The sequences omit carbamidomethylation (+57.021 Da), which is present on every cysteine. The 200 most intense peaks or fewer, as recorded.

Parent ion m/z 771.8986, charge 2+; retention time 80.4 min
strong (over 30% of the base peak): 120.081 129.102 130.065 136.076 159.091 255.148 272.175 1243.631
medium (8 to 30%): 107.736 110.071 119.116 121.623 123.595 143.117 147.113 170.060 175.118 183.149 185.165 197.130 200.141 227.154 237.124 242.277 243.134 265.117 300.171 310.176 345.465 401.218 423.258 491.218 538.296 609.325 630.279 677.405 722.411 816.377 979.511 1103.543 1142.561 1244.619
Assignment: WLTYEQLADLYK
P(correct): 99%
Modified residues: none; Calculated monoisotopic mass: 1541.7766 Da; Explained intensity: 53%; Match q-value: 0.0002; Taxon: Aspergillus brasiliensis; Observed mass: 1541.783 Da; Order not fixed by the main ion series: W1-L2, E5-Q6, A8-D9
Fragment matches: 147.113 = y1 | 310.176 = y2 | 423.258 = y3 | 609.325 = y5 | 722.411 = y6 | 979.511 = y8 | 1243.631 = y10 | 300.171 = b2 | 401.218 = b3 | 129.102 = y1-H2O | 272.175 = a2 | 237.124 = internal TY-CO | 265.117 = internal TY | 136.076 = Y immonium | 159.091 = W immonium

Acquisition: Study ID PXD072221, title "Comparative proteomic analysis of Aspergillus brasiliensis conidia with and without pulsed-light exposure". The sample was prepared from Aspergillus brasiliensis CBS 101740. The sample: strain: CBS 101740; material: conidia; treatment: pulsed light; dose: 1.24 J/cm2. Digestion was done with trypsin. Instrument of acquisition: Q Exactive HF.